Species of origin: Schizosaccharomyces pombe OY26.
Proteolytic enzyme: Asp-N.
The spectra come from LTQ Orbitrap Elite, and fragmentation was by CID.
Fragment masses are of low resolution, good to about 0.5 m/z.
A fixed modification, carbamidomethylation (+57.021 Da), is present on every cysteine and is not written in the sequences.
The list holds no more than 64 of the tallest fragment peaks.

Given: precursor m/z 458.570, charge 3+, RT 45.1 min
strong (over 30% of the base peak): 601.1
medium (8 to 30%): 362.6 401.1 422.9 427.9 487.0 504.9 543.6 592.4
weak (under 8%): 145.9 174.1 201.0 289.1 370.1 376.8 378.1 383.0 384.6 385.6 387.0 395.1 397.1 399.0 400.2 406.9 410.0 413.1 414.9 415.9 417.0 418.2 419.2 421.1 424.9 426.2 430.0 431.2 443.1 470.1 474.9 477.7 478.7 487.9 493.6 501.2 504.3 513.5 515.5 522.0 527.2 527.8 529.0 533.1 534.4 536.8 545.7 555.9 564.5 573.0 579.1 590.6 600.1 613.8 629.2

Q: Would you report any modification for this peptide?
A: Yes, report acetylation on the N-terminus.

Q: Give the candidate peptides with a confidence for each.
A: (ac)-MDIKGGRRGNVE, 0.99

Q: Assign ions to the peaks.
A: 418.2 y4; 422.9 y8^2; 487.0 y9^2; 543.6 y10^2; 362.6 y10^3; 601.1 y11^2; 174.1 b1; 400.2 y4-18

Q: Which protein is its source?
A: Putative D-3-phosphoglycerate dehydrogenase (SPCC364.07, P87228), residues 1 to 12.

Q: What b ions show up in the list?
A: b1.

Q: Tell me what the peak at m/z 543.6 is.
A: m/z 543.6 corresponds to y10^2, i.e. the last 10 residues (IKGGRRGNVE), charge 2+.